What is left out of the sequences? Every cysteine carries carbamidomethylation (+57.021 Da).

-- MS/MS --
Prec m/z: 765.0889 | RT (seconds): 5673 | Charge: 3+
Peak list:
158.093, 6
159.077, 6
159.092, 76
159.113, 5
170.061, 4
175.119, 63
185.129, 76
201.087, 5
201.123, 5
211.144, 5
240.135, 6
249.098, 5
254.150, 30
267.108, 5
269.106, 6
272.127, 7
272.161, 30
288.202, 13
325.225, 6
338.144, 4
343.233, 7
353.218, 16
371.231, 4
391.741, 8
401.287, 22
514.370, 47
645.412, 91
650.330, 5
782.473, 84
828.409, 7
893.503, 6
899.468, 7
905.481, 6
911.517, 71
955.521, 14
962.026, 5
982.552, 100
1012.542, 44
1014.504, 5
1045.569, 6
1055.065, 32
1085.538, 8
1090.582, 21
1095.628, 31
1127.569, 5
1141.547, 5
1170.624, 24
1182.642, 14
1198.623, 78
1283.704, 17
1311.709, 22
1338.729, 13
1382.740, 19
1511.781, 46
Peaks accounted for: y1-NH3 = 158.093, int. AS = 159.077, W immonium = 159.092, y1 = 175.119, b2 = 185.129, int. AE = 201.087, int. EH-H2O = 249.098, b3-H2O = 254.150, int. EH = 267.108, int. HM = 269.106, b3 = 272.161, y2 = 288.202, int. AEH = 338.144, a4 = 343.233, b4-H2O = 353.218, b4 = 371.231, y6(2+) = 391.741, y3 = 401.287, y4 = 514.370, y5 = 645.412, y6 = 782.473, y7-H2O = 893.503, y15(2+) = 905.481, y7 = 911.517, b9 = 955.521, y16(2+) = 962.026, y8 = 982.552, b10 = 1012.542, y18(2+) = 1055.065, y19(2+) = 1090.582, y9 = 1095.628, a11 = 1170.624, b11 = 1198.623, a12 = 1283.704, b12 = 1311.709, y11 = 1338.729, b13 = 1382.740, b14 = 1511.781
Sequence: IASVIARDEGWLAEHMLLIR, almost certain, 99%
Chemical formula: C103H169N29O28S
Mass error: +1.6 ppm
Bond coverage: 16 of 19
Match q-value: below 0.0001
Order not fixed by the main ion series: A6-E9

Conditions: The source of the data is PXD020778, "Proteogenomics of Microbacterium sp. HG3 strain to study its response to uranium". Sample species: Microbacterium sp. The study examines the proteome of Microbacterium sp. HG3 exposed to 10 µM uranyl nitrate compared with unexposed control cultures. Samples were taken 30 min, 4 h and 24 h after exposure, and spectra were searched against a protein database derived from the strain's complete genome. The sample: strain: HG3. Protein digestion was performed with trypsin. The peptides were measured on Q Exactive HF.